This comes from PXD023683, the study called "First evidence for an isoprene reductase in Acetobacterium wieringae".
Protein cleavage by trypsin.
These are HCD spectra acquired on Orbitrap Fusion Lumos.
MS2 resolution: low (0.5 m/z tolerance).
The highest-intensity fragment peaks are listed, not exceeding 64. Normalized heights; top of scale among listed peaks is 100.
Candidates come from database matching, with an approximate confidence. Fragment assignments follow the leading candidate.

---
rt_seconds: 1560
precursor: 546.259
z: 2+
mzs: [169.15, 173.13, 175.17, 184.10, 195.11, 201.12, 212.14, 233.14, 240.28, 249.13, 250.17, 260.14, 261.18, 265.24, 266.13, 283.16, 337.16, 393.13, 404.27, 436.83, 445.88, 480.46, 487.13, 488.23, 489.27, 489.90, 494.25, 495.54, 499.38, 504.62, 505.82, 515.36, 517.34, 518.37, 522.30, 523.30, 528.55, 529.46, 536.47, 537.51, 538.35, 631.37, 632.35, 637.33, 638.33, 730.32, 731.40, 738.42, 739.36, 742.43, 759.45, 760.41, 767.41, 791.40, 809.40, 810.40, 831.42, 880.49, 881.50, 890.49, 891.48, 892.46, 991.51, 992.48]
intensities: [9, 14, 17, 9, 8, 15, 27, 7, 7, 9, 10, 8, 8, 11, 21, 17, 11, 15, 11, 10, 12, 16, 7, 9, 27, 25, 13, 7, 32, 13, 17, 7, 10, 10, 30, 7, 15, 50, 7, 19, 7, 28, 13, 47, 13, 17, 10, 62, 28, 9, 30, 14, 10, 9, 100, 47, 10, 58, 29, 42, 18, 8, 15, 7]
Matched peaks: 809.40 is y7, 738.42 is y6, 880.49 is y8, 637.33 is y5, 810.40 is y7 13C, 522.30 is y4, 881.50 is y8 13C, 739.36 is y6 13C, 212.14 is b2, 489.27 is y9(2+), 266.13 is b3-NH3, 537.51 is precursor-H2O(2+), 175.17 is y1, 283.16 is b3, 393.13 is y3, 638.33 is y5 13C, 265.24 is b3-H2O, 337.16 is b4-NH3, 184.10 is a2, 791.40 is y7-H2O, 195.11 is b2-NH3, 523.30 is y4 13C
ID: NPAATDEAFR, probability 99%
Matched intensity: 51%
Bonds covered: 8 of 9
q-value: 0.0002
Precursor neutral mass: 1090.503 Da